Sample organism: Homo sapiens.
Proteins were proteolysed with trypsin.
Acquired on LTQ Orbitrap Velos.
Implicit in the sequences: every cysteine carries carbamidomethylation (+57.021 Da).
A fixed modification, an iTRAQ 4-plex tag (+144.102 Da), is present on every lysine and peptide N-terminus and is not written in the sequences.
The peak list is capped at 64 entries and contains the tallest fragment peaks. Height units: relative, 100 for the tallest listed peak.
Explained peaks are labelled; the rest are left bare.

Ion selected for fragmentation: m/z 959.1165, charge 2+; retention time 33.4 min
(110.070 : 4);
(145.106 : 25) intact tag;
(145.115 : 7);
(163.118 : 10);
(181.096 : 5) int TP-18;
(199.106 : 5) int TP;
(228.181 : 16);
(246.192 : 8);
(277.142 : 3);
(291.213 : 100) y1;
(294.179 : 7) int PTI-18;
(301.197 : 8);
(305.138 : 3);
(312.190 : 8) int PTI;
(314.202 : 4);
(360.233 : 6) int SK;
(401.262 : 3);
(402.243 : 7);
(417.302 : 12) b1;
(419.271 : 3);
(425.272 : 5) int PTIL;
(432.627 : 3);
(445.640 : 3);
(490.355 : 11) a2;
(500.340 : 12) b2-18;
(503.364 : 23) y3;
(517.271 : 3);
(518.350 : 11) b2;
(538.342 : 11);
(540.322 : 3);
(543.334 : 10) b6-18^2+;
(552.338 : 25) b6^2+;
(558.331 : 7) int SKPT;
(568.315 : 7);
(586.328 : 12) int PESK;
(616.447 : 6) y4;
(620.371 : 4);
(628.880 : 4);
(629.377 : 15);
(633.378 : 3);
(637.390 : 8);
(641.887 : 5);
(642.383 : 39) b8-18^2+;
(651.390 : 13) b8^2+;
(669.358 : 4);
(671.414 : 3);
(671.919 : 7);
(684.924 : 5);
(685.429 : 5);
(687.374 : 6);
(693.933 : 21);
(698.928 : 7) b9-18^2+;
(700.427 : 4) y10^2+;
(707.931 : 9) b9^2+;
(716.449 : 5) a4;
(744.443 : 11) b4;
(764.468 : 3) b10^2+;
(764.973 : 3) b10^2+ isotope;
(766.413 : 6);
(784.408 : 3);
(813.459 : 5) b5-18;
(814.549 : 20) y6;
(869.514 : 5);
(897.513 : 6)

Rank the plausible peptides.
KTPESKPTILVK
Certainty: 99%
Could also be: none

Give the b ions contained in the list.
b1, b2, b4, b6, b8, b9 and b10.